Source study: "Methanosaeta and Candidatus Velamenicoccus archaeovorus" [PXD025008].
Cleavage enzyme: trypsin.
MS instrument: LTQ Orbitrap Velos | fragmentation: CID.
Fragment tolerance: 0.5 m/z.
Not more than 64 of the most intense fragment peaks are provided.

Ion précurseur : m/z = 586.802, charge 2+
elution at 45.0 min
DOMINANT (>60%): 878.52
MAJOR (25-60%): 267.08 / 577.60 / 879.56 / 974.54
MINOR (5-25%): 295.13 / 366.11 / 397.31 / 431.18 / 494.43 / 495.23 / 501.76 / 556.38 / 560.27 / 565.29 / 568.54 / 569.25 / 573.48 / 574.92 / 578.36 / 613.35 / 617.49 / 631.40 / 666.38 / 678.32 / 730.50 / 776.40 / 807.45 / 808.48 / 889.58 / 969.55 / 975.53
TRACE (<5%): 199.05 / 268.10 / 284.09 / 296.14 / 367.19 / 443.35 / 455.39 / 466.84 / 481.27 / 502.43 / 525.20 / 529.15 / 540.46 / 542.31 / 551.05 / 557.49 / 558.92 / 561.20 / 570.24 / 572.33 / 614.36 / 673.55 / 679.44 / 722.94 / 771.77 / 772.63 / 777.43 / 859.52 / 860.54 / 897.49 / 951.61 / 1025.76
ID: FFAETPIYGK - 0.99
Monoisotopic mass: 1171.5914 Da
Explained intensity: 42%
Bond coverage: 4 of 9
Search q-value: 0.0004
Residues the ladder does not order: T5-Y8, G9-K10
Interpreted peaks: 267.08 -> a2 | 295.13 -> b2 | 366.11 -> b3 | 560.27 -> y5-NH3 | 561.20 -> y5-NH3 iso1 | 678.32 -> y6 | 679.44 -> y6 iso1 | 807.45 -> y7 | 808.48 -> y7 iso1 | 860.54 -> y8-H2O | 878.52 -> y8 | 879.56 -> y8 iso1 | 951.61 -> b8-H2O | 969.55 -> b8